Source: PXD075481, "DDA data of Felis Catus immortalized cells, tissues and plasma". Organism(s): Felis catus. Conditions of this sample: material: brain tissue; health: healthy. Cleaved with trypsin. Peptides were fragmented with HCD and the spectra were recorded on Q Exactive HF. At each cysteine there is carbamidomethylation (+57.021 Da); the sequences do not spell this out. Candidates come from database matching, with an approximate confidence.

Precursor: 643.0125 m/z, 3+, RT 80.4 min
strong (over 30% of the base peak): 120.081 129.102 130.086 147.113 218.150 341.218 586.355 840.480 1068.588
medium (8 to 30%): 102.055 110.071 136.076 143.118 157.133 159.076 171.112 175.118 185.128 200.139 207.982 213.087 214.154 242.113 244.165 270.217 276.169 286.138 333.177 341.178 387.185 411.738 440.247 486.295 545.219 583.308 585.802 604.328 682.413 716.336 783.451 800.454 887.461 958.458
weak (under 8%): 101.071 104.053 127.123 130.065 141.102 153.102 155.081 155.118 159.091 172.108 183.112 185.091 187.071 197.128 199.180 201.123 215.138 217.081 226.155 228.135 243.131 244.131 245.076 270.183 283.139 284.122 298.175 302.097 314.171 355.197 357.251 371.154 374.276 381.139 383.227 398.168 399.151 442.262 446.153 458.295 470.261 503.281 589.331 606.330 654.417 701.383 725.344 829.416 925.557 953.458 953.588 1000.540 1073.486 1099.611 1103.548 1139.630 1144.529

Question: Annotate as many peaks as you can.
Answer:
129.102,y1-H2O
130.086,y1-NH3
147.113,y1
157.133,a2
159.091,Imm-W
185.128,b2
228.135,internal-AVG
286.138,internal-ADV
302.097,internal-DAD
314.171,internal-DVV
341.178,internal-PDK
341.218,b4
357.251,y3-NH3
374.276,y3
440.247,internal-PDKV
586.355,y5
701.383,y6
887.461,y7
1000.540,y8
1099.611,y9

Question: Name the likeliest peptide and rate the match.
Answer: IAVGSDADVVIWDPDKVK, 99%

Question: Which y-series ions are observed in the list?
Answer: y1, y3, y5, y6, y7, y8 and y9.

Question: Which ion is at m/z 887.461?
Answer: Ion: y7. m/z: 887.461. Corresponds to the last 7 residues (WDPDKVK), charge 1+.

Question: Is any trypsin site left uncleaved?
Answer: Missed after K16; count 1.

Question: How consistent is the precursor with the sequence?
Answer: The computed m/z is 643.0106; the error is therefore +3.0 ppm.